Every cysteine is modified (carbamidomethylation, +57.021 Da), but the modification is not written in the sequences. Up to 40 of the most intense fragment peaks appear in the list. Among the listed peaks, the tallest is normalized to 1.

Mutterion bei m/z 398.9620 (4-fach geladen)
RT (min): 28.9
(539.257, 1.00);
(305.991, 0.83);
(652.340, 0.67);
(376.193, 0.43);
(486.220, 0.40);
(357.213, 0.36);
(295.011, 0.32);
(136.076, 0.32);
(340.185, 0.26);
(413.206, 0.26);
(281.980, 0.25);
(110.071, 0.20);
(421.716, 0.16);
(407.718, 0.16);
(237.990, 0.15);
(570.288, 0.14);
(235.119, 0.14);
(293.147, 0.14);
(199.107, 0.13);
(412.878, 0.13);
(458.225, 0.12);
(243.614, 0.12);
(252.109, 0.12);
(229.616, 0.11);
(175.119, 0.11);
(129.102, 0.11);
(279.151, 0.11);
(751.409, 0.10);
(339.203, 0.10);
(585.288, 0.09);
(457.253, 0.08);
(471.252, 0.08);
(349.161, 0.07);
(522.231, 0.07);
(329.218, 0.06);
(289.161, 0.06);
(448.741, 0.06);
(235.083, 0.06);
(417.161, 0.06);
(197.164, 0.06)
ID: KLDPHNHVLYSNR
Conf.: 99%
Error: -1.9 ppm; Backbone bonds with an ion: 8 of 12; Protein match: Stress-induced-phosphoprotein 1 (STIP1, P31948); Taxon: Homo sapiens; Neutral mass: 1591.819 Da
Identified fragments: 539.26 is y4+ | 652.34 is y5+ | 376.19 is y3+ | 486.22 is int PHNH | 357.21 is b3+ | 136.08 is immonium Y | 340.19 is b3-NH3+ | 413.21 is b7-NH3++ | 110.07 is immonium H | 421.72 is b7++ | 570.29 is y9++ | 235.12 is int PH | 412.88 is y10+++ | 252.11 is int HN | 175.12 is y1+ | 751.41 is y6+ | 339.20 is b3-H2O+ | 585.29 is int PHNHV | 471.25 is b8++ | 349.16 is int PHN | 522.23 is y4-NH3+ | 329.22 is a3+ | 289.16 is y2+

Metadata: Sample organism: Homo sapiens. Ions fragmented via HCD.